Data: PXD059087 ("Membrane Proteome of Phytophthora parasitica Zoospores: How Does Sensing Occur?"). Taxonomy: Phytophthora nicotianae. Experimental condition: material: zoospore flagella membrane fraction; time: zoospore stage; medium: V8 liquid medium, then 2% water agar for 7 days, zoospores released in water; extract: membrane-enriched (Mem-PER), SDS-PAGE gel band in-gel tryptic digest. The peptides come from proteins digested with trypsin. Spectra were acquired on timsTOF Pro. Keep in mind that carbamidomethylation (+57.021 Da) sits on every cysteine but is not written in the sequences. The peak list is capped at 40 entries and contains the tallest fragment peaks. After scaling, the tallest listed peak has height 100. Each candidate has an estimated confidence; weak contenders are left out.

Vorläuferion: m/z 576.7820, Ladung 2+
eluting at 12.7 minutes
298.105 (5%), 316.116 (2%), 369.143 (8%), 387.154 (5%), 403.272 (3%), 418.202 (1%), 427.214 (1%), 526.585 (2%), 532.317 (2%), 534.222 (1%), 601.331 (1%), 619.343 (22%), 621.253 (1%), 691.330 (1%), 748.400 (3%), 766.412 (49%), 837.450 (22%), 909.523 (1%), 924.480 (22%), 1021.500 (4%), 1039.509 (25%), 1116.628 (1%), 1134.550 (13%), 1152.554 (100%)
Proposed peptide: [Acetyl]-ADSAFSEAGKK (near certain, 99%)
Modified residues: acetylation on the N-terminus
Molecular formula: C49H77N13O19
Calculated mass: 1151.5459 Da
Share of listed intensity explained: 93%
Cleavages seen: 7 of 10
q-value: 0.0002
Observed mass: 1151.549 Da
Peak identities: 1152.554 (precursor), 766.412 (y7), 1039.509 (y10), 837.450 (y8), 924.480 (y9), 619.343 (y6), 369.143 (b4-18), 298.105 (b3-18), 387.154 (b4), 1021.500 (y10-18), 748.400 (y7-18), 403.272 (y4), 532.317 (y5), 316.116 (b3), 621.253 (b6), 534.222 (b5), 601.331 (y6-18)